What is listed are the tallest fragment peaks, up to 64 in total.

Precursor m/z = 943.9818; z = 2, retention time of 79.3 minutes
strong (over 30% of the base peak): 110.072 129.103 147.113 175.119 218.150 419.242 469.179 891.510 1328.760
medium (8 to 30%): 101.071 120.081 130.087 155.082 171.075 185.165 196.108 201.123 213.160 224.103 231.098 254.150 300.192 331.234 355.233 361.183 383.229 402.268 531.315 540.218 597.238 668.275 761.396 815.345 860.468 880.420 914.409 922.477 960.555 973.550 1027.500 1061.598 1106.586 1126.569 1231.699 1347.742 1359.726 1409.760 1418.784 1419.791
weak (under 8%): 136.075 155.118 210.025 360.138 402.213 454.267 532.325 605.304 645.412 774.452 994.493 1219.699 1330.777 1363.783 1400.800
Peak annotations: {"110.072": "Imm-H", "469.179": "b4", "218.150": "y2", "129.103": "y1-H2O", "147.113": "y1", "120.081": "Imm-F", "914.409": "b9", "540.218": "b5", "668.275": "b7", "597.238": "b6", "1027.500": "b10", "331.234": "y3", "130.087": "y1-NH3", "1347.742": "y13", "815.345": "b8", "973.550": "y9", "531.315": "y5", "1419.791": "y14 isotope", "402.268": "y4", "761.396": "y7", "860.468": "y8", "1418.784": "y14", "1126.569": "b11", "201.123": "y2-NH3", "605.304": "b12-H2O²⁺", "360.138": "int TEE", "1219.699": "y11", "1400.800": "y14-H2O"}
Ranked matches:
  (carb)-NSSHAGAFVIVTEEAIAK, almost certain
Modifications: carbamylation on the N-terminus; Theoretical neutral mass: 1885.9534 Da; Mass error: -2.3 ppm; Explained intensity: 44%; Bond coverage: 13 of 17; Species: Homo sapiens; Observed mass: 1885.949 Da; Residues the ladder does not order: N1-H4, T12-E13

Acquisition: Derived from Homo sapiens. Recorded for this sample: material: colon tissue; method: LC-MS/MS, Q Exactive HF. Digestion of the proteins employed trypsin. Fragmentation = HCD.